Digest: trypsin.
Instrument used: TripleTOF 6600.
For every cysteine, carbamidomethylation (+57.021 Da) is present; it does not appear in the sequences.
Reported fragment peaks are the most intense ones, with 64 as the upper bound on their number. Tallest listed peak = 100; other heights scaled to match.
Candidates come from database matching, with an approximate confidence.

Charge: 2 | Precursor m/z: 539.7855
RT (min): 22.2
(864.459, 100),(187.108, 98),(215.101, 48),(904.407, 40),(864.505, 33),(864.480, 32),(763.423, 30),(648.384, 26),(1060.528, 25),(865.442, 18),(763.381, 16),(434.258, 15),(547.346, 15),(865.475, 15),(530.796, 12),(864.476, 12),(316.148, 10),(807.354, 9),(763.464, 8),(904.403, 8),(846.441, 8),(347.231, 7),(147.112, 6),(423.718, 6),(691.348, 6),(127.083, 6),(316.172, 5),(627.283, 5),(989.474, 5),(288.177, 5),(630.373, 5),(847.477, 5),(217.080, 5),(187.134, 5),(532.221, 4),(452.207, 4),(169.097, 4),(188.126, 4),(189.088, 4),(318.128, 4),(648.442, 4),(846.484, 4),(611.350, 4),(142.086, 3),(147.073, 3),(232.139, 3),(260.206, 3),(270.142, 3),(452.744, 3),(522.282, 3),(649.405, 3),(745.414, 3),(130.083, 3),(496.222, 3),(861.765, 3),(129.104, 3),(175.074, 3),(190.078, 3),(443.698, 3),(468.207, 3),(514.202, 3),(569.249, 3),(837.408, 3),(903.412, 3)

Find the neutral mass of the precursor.
The calculation (m/z − 1.00728) × 2 returns 1077.556 Da.

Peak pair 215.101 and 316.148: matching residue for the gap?
They sit 101.047 apart, and that matches threonine (T) (residue mass 101.048).

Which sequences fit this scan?
DVTDTISSIK
P(correct): 0.99

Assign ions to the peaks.
130.083 = y1-NH3, 147.112 = y1, 187.108 = a2, 215.101 = b2, 217.080 = internal TD, 316.148 = b3, 318.128 = internal TDT, 347.231 = y3, 434.258 = y4, 514.202 = b5-H2O, 532.221 = b5, 547.346 = y5, 627.283 = b6-H2O, 630.373 = y6-H2O, 648.384 = y6, 745.414 = y7-H2O, 763.423 = y7, 846.441 = y8-H2O, 864.459 = y8